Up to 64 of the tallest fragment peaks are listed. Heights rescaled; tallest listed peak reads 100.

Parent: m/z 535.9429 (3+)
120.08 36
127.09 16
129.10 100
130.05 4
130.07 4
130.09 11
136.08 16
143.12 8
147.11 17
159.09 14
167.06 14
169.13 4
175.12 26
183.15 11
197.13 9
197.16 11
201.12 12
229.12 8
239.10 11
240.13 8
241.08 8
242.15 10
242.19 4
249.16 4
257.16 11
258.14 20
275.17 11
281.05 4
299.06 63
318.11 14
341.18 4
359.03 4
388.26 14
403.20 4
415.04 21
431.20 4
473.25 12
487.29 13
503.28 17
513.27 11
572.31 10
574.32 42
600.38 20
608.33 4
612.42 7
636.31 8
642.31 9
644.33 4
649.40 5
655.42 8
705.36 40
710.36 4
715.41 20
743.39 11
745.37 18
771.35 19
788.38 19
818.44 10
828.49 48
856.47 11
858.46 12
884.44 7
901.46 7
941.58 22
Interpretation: KTEK(carb)EELMADLQK, 0.85
Error: -0.7 ppm | Source protein: Uncharacterized protein (DPMN_056791, A0A9D4CV33) | Position in protein: 30-42 | Observed mass: 1604.807 Da
Assignments:
mz,ion
147.11,y1
275.17,y2
388.26,y3
503.28,y4
574.32,y5
705.36,y6
818.44,y7
788.38,b6
901.46,b7
129.10,y1-18
130.09,y1-17
257.16,y2-18
258.14,y2-17
341.18,b3-18
513.27,b4-17
642.31,b5-17
771.35,b6-17
884.44,b7-17
318.11,internal MAD
431.20,internal LMAD

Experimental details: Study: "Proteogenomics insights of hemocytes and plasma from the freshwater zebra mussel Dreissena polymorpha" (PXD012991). organism=Dreissena polymorpha. Peptides were generated by digestion with trypsin. Note that the instrument was Q Exactive.